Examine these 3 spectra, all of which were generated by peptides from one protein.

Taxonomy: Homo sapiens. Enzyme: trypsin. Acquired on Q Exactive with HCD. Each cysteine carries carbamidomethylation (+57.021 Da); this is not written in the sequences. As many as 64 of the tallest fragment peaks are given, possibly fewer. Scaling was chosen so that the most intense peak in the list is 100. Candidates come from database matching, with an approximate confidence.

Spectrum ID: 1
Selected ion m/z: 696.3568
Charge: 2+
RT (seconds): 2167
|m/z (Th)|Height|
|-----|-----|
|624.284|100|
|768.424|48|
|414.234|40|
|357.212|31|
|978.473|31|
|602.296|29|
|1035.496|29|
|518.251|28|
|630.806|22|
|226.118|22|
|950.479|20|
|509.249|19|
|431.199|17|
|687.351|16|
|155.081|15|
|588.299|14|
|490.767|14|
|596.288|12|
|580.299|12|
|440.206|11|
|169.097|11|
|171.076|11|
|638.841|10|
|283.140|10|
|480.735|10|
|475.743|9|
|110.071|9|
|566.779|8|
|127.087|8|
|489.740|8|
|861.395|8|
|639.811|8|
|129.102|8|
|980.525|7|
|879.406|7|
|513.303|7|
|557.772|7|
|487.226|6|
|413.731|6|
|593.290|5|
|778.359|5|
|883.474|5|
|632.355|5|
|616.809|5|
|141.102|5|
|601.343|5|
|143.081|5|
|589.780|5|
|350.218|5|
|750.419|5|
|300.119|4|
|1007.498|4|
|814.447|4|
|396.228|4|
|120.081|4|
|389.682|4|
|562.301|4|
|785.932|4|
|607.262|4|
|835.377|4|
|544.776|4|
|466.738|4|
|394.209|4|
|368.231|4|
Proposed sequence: DGRTGHPGTVGPAGI (99%)
Marked peaks: [(357.212, "y4+"), (414.234, "y5+"), (513.303, "y6+"), (768.424, "y9+"), (638.841, "y14++"), (487.226, "b5+"), (624.284, "b6+"), (778.359, "b8+"), (389.682, "b8++"), (879.406, "b9+"), (440.206, "b9++"), (978.473, "b10+"), (489.740, "b10++"), (1035.496, "b11+"), (518.251, "b11++"), (566.779, "b12++"), (602.296, "b13++"), (630.806, "b14++"), (750.419, "y9-H2O+"), (607.262, "b6-NH3+"), (861.395, "b9-H2O+"), (431.199, "b9-H2O++"), (480.735, "b10-H2O++"), (509.249, "b11-H2O++"), (557.772, "b12-H2O++"), (593.290, "b13-H2O++"), (596.288, "a6+"), (950.479, "a10+"), (1007.498, "a11+"), (687.351, "p-H2O++"), (127.087, "internal-PG-CO"), (141.102, "internal-PA-CO"), (155.081, "internal-PG"), (169.097, "internal-PA"), (226.118, "internal-GPA"), (283.140, "internal-GPAG"), (110.071, "H immonium")]

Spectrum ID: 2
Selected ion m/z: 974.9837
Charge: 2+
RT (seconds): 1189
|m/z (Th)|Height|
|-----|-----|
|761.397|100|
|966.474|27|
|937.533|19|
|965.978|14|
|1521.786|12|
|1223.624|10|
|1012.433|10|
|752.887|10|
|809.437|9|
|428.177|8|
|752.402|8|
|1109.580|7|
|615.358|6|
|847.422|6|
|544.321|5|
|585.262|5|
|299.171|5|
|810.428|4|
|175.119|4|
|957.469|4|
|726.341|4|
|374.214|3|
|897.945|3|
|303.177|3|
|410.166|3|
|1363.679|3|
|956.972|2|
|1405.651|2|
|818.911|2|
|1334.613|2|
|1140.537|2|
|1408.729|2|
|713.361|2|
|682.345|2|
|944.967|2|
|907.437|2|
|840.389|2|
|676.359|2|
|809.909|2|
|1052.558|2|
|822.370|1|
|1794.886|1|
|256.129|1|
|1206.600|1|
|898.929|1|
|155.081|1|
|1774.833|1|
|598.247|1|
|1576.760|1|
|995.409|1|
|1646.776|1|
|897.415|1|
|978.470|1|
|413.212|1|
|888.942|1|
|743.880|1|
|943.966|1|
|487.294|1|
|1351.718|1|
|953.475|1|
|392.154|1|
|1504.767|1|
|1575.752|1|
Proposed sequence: GPTGDP(+15.99)GKNGDKGHAGLAGAR (90%)
Marked peaks: [(175.119, "y1+"), (303.177, "y3+"), (374.214, "y4+"), (487.294, "y5+"), (544.321, "y6+"), (615.358, "y7+"), (809.437, "y9+"), (937.533, "y10+"), (1052.558, "y11+"), (1109.580, "y12+"), (1223.624, "y13+"), (1351.718, "y14+"), (676.359, "y14++"), (1408.729, "y15+"), (1521.786, "y16+"), (761.397, "y16++"), (818.911, "y17++"), (847.422, "y18++"), (1794.886, "y19+"), (897.945, "y19++"), (155.081, "b2+"), (256.129, "b3+"), (428.177, "b5+"), (598.247, "b7+"), (726.341, "b8+"), (840.389, "b9+"), (1012.433, "b11+"), (1140.537, "b12+"), (1334.613, "b14+"), (1405.651, "b15+"), (1575.752, "b17+"), (1646.776, "b18+"), (1774.833, "b20+"), (1206.600, "y13-NH3+"), (1504.767, "y16-NH3+"), (752.887, "y16-NH3++"), (809.909, "y17-H2O++"), (888.942, "y19-H2O++"), (410.166, "b5-H2O+"), (822.370, "b9-H2O+"), (995.409, "b11-NH3+"), (965.978, "p-H2O++"), (966.474, "p-NH3++"), (299.171, "internal-P(+15.99)GK"), (413.212, "internal-P(+15.99)GKN"), (585.262, "internal-P(+15.99)GKNGD"), (1576.760, "b17+ 13C")]

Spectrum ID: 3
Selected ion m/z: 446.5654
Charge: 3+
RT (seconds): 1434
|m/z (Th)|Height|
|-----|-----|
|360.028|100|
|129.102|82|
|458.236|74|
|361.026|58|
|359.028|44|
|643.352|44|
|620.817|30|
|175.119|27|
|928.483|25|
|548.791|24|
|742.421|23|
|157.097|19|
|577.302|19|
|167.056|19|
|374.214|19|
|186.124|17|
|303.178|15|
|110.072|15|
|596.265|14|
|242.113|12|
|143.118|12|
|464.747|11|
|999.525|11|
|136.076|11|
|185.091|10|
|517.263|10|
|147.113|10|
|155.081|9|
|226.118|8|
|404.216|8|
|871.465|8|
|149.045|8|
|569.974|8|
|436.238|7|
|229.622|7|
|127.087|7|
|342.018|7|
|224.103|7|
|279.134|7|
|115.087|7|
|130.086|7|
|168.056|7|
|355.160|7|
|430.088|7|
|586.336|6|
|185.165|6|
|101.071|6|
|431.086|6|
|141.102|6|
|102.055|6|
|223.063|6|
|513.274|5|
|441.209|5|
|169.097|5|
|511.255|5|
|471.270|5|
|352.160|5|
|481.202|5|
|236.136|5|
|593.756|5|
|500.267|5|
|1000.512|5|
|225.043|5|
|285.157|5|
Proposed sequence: PSGPAGEVGKPGER (99%)
Marked peaks: [(175.119, "y1+"), (458.236, "y4+"), (229.622, "y4++"), (586.336, "y5+"), (643.352, "y6+"), (742.421, "y7+"), (871.465, "y8+"), (436.238, "y8++"), (928.483, "y9+"), (464.747, "y9++"), (999.525, "y10+"), (500.267, "y10++"), (548.791, "y11++"), (577.302, "y12++"), (620.817, "y13++"), (185.091, "b2+"), (242.113, "b3+"), (596.265, "b7+"), (441.209, "y4-NH3+"), (285.157, "y5-NH3++"), (224.103, "b3-H2O+"), (157.097, "a2+"), (127.087, "internal-GP-CO"), (141.102, "internal-PA-CO"), (155.081, "internal-GP"), (169.097, "internal-PA"), (186.124, "internal-GK"), (226.118, "internal-GPA"), (355.160, "internal-PAGE"), (511.255, "internal-PAGEVG"), (102.055, "E immonium")]

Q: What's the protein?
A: Collagen alpha-2(I) chain (COL1A2, P08123).

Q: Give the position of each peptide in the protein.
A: GPTGDPGKNGDKGHAGLAGAR (499-519), PSGPAGEVGKPGER (560-573), DGRTGHPGTVGPAGI (1065-1079).

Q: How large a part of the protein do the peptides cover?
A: A total of 50 of 1366 residues (4%).